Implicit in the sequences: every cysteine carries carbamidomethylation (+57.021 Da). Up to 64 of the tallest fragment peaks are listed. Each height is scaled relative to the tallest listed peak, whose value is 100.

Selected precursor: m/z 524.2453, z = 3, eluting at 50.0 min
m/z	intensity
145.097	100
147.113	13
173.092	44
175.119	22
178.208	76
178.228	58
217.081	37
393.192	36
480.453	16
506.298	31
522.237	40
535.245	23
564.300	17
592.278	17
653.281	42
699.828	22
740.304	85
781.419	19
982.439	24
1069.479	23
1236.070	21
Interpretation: TASELSK[+114.0429]SMESMR
Confidence in the match: 99%
Modifications: a diglycine remnant of ubiquitin on K7; Chemical formula: C61H107N19O25S2; Theoretical neutral mass: 1569.7127 Da; Explained intensity: 65%; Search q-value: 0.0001; From protein: Outer dense fiber protein 2 (ODF2, Q5BJF6); Location: 334-346; Measured neutral mass: 1569.714 Da; Stretches of unproven order: T1-A2, S3-L5, S11-M12
Peak labels:
m/z 145.097: a2
m/z 740.304: y6
m/z 173.092: b2
m/z 653.281: y5
m/z 522.237: y4
m/z 217.081: int(SE)
m/z 393.192: y3
m/z 982.439: y7
m/z 535.245: y8^2+
m/z 1069.479: y8
m/z 175.119: y1
m/z 699.828: y11^2+

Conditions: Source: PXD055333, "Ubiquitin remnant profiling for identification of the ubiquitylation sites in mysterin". Organism of origin: Homo sapiens. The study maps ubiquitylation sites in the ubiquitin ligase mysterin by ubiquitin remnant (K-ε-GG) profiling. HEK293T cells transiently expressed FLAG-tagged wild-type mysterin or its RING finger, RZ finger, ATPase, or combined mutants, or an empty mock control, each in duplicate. Experimental condition: strain: HEK293T; material: cells; extract: K-ε-GG ubiquitin remnant peptide enrichment. Enzyme: trypsin. Setup: Orbitrap Fusion Lumos, HCD.